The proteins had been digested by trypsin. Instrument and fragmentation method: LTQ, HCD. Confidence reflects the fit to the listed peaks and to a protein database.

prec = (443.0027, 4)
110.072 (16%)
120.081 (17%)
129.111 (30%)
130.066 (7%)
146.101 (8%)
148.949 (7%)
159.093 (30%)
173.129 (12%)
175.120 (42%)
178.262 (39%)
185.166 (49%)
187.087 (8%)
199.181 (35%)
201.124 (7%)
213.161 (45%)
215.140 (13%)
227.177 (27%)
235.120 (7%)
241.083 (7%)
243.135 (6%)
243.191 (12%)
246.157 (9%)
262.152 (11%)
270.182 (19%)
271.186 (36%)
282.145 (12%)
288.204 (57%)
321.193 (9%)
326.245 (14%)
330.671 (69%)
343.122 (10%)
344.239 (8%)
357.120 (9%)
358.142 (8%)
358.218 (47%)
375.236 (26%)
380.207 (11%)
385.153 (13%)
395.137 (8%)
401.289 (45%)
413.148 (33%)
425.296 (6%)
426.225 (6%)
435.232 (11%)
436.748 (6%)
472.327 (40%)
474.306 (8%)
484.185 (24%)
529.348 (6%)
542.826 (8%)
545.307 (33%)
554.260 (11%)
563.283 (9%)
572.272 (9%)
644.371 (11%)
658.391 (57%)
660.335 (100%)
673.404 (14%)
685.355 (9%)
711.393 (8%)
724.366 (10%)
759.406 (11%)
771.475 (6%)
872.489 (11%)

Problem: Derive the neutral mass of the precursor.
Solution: Neutral mass = 4 × (m/z − 1.00728) = 1767.982 Da.

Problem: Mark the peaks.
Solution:
  175.120 y1
  426.225 y3
  563.283 y4
  282.145 y4^2+
  660.335 y5
  330.671 y5^2+
  759.406 y6
  380.207 y6^2+
  872.489 y7
  436.748 y7^2+
  542.826 y9^2+
  572.272 b6
  685.355 b7
  554.260 b6-18
  326.245 int. LLV
  110.072 immonium H

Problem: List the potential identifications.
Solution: LQGGDTLLVLVPHNHR
Match probability: 99%
Could also be: none

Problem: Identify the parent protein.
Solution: Probable transcriptional regulator protein, AraC family (RHE_PE00088, Q2K081), residues 64 to 79.

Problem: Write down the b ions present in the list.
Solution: b6 and b7.

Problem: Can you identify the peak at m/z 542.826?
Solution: m/z 542.826 is identified as y9^2+, representing the last 9 residues (LVLVPHNHR), charge 2+.

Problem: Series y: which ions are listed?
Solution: y1, y3, y4, y5, y6, y7 and y9.